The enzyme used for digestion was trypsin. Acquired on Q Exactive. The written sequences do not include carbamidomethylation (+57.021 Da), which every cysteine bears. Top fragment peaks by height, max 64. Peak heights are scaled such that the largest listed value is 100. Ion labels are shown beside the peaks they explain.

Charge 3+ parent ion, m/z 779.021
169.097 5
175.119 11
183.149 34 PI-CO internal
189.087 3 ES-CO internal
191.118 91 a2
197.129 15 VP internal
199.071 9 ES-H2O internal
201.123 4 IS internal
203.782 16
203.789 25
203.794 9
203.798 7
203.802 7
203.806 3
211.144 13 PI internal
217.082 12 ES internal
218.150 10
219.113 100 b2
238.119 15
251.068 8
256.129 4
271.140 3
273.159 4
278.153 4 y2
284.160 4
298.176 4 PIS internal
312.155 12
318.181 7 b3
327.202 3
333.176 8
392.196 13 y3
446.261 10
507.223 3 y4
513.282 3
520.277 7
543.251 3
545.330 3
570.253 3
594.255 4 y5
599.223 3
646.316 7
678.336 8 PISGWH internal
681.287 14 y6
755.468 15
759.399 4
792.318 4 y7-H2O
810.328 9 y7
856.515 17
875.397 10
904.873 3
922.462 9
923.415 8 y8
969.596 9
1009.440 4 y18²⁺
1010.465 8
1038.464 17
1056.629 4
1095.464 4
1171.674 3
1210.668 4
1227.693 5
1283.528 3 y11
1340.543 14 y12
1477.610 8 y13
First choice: AFVPISGWHGDNMLESSDNMK (firm)
Monoisotopic mass: 2334.0409 Da
Explained intensity: 56%
Bond coverage: 12 of 20
Precursor neutral mass: 2334.041 Da
Specificity: one end was not made by the enzyme
Stretches of unproven order: A1-F2, P4-W8, D11-M13, M20-K21